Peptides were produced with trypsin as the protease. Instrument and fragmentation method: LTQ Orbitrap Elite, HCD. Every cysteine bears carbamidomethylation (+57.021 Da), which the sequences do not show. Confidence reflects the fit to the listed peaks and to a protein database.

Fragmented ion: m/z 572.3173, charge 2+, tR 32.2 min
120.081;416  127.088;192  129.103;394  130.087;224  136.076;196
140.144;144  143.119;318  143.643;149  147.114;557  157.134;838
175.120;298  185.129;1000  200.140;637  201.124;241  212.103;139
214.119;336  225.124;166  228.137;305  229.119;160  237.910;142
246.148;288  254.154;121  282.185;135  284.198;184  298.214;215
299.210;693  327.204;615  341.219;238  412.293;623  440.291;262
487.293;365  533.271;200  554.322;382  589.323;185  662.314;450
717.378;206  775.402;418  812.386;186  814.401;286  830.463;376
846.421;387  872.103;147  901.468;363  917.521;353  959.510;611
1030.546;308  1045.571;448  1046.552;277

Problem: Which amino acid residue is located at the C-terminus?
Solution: R, arginine.

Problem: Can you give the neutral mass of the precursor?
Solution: The expression (m/z − 1.00728) × 2 evaluates to 1142.620 Da.

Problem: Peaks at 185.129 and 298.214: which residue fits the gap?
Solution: The spacing comes out at 113.085. That corresponds to leucine or isoleucine (L/I), residue mass 113.084.

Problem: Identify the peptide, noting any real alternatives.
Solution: {"IALALQ(+0.98)AGETR": "probable", "LAELEEALQK": "outside chance", "IALAAQQLCR": "outside chance"}
The evidence is split between these peptides.

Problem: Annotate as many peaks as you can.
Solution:
157.134	a2
175.120	y1
185.129	b2
298.214	b3
533.271	y5
662.314	y6
775.402	y7
846.421	y8
959.510	y9
1030.546	y10

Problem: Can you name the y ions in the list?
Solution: y1, y5, y6, y7, y8, y9 and y10.

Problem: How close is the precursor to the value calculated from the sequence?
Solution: The expected m/z is 572.3220, making the error -8.3 ppm.

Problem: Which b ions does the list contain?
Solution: b2 and b3.